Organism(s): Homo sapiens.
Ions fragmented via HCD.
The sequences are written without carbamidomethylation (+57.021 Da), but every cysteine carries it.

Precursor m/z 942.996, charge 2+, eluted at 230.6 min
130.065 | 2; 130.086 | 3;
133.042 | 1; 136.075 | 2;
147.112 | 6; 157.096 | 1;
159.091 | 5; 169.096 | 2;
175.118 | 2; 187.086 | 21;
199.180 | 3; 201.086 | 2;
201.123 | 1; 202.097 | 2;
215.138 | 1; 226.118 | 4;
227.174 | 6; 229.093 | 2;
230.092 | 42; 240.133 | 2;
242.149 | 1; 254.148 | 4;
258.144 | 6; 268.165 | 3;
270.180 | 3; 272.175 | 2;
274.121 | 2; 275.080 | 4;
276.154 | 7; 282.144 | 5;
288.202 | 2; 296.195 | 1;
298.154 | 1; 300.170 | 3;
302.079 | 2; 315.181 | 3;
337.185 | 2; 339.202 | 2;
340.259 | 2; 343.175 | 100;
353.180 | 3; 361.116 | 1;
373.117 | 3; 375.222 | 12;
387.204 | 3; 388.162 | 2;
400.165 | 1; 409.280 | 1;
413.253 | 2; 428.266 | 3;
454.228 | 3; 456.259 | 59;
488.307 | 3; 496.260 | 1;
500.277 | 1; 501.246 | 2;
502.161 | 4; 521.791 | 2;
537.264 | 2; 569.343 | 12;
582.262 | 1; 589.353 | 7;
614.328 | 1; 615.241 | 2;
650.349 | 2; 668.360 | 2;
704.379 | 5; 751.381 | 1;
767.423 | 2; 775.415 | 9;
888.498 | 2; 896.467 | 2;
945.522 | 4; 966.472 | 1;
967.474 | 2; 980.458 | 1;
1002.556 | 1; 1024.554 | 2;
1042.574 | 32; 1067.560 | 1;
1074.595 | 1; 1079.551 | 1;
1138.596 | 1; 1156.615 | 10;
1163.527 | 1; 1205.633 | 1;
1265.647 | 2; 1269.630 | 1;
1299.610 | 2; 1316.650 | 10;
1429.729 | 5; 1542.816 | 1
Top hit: (carb)-WLLLCNPGLADTIVEK (almost certain)
Modified residues: carbamylation on the N-terminus | Bond coverage: 15 of 15 | Protein: Glycogen phosphorylase, brain form (PYGB, P11216) | Location: 492-507 | Species: Homo sapiens | Neutral mass: 1883.977 Da
Labelled peaks:
mz,ion
130.086,y1-17
133.042,C(cam) immonium
147.112,y1
159.091,W immonium
199.180,internal LL-28
202.097,a1
215.138,internal TI
227.174,internal LL
230.092,b1
242.149,internal GLA
258.144,y2-18
268.165,internal PGL
274.121,internal LC
275.080,internal CN
276.154,y2
315.181,a2
339.202,internal PGLA
340.259,internal LLL
343.175,b2
375.222,y3
387.204,internal LLC
388.162,internal LCN
428.266,a3
454.228,internal PGLAD
456.259,b3
488.307,y4
501.246,internal LLCN
521.791,y10^2+
569.343,b4
589.353,y5
704.379,y6
775.415,y7
888.498,y8
945.522,y9
980.458,b8-17
1024.554,y10-18
1042.574,y10
1138.596,y11-18
1156.615,y11
1299.610,y12-17
1316.650,y12
1429.729,y13
1542.816,y14